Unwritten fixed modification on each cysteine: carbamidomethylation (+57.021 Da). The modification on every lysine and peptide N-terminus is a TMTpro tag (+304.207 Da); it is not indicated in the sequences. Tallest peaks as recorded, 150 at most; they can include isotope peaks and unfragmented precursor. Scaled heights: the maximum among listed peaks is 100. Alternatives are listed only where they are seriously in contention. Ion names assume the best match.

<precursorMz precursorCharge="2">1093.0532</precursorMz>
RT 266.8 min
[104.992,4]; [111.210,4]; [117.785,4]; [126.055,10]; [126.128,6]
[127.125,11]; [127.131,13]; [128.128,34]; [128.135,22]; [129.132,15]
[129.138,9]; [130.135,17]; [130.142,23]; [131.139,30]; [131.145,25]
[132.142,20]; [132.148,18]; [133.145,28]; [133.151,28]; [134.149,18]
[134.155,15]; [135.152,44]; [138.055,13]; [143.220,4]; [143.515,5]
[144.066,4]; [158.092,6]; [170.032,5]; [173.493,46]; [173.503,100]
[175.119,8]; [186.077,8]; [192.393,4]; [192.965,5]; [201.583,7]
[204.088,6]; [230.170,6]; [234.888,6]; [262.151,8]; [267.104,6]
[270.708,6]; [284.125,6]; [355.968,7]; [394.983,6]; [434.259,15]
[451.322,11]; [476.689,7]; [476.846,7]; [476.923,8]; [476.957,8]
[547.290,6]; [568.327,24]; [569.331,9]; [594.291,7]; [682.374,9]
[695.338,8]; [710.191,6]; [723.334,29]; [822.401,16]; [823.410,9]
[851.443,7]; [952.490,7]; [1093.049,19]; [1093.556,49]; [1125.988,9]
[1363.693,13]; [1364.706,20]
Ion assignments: 175.119 is y(1) +R, 568.327 is y(4) +VFF, 851.443 is y(7) +PAD, 952.490 is y(8) +T, 1363.693 is y(12), 434.259 is b(1) +E, 594.291 is b(2) +C, 723.334 is b(3) +E, 822.401 is b(4) +V, 158.092 is y(1)-NH3, 695.338 is a(3), 1093.049 is prec²⁺, 284.125 is internal-PAD, 126.128 is reporter ion, 127.125 is reporter ion, 127.131 is reporter ion, 128.128 is reporter ion, 128.135 is reporter ion, 129.132 is reporter ion, 129.138 is reporter ion, 130.135 is reporter ion, 130.142 is reporter ion, 131.139 is reporter ion, 131.145 is reporter ion, 132.142 is reporter ion, 132.148 is reporter ion, 133.145 is reporter ion, 133.151 is reporter ion, 134.149 is reporter ion, 134.155 is reporter ion, 135.152 is reporter ion, 569.331 is y(4) isotope, 823.410 is b(4) isotope, 1364.706 is y(12) isotope
Ranking:
- ECEVPNSLTPADVFFR [99%]
Modifications: only the fixed ones | Formula: C91[13C]7H150N22[15N]2O30S | Calculated monoisotopic mass: 2184.0846 Da | Precursor error: +3.3 ppm | Matched intensity: 60% | Backbone bonds with an ion: 8 of 15 | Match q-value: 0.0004 | Organism: Mus musculus | Order not fixed by the main ion series: P5-L8, P10-D12, V13-F15

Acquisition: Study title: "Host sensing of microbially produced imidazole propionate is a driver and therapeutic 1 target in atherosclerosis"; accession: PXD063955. In terms of species, the sample is from Mus musculus. Digestion of the proteins employed trypsin. Peptides were fragmented with HCD and the spectra were recorded on Orbitrap Fusion.